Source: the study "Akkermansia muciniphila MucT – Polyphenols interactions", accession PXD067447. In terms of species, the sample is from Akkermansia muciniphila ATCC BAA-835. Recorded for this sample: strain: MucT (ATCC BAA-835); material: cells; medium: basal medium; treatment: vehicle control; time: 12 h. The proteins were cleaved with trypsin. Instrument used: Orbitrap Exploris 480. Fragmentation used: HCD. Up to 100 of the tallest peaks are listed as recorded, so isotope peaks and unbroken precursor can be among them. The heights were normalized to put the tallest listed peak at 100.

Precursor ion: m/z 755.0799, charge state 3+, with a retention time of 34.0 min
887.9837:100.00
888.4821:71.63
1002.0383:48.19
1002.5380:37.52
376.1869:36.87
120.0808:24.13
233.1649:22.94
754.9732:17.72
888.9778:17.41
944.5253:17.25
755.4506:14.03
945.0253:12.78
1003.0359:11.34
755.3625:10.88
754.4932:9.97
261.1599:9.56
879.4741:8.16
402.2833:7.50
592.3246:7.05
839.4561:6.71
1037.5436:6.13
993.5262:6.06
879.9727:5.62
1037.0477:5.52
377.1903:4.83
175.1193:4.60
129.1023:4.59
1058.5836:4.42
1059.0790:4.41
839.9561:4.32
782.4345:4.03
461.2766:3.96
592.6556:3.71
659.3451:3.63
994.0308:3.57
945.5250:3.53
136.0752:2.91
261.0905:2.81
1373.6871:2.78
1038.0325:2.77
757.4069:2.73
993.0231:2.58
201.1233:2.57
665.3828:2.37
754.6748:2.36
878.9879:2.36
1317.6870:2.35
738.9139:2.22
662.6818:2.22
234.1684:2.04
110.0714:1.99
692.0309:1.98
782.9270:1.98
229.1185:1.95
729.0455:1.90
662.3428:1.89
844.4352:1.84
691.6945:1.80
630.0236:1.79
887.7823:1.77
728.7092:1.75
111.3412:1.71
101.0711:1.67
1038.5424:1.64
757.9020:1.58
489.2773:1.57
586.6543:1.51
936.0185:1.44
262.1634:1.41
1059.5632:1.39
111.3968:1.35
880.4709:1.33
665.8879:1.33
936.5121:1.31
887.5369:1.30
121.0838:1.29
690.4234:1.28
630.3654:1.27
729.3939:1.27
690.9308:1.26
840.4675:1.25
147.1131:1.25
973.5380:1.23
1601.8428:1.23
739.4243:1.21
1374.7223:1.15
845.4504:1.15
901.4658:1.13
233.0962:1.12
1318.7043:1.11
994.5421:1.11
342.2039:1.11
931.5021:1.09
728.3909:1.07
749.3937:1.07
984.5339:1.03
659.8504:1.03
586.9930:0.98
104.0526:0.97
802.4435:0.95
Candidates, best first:
* FLDLPNSFSLRNGATLDKVR (99%)
Molecular formula: C101H163N29O30
Theoretical neutral mass: 2262.2121 Da
Backbone bonds with an ion: 11 of 19
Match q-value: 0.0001
Protein match: Homoserine O-acetyltransferase (metXA, B2ULH3)
Residues: 10-29
Organism: Akkermansia muciniphila
Residues the ladder does not order: S9-R11, N12-D17, K18-V19
Assigned peaks: 120.0808 [immonium F] | 121.0838 [immonium F M+1] | 175.1193 [y1] | 201.1233 [int SL] | 229.1185 [int LD] | 233.1649 [a2] | 234.1684 [a2 M+1] | 261.1599 [b2] | 262.1634 [b2 M+1] | 342.2039 [int LDL] | 376.1869 [b3] | 377.1903 [b3 M+1] | 402.2833 [y3] | 630.0236 [y17(3+)] | 665.3828 [y12(2+)] | 665.8879 [y12(2+) M+1] | 738.9139 [y13(2+)] | 782.4345 [y14(2+)] | 839.4561 [y15(2+)] | 839.9561 [y15(2+) M+1] | 879.4741 [y16-17(2+)] | 879.9727 [y16-17(2+) M+1] | 880.4709 [y16-17(2+) M+2] | 887.9837 [y16(2+)] | 888.4821 [y16(2+) M+1] | 888.9778 [y16(2+) M+2] | 936.0185 [y17-17(2+)] | 936.5121 [y17-17(2+) M+1] | 944.5253 [y17(2+)] | 945.0253 [y17(2+) M+1] | 945.5250 [y17(2+) M+2] | 973.5380 [y9] | 993.5262 [y18-17(2+)] | 994.0308 [y18-17(2+) M+1] | 1002.0383 [y18(2+)] | 1002.5380 [y18(2+) M+1] | 1003.0359 [y18(2+) M+2] | 1058.5836 [y19(2+)] | 1059.0790 [y19(2+) M+1]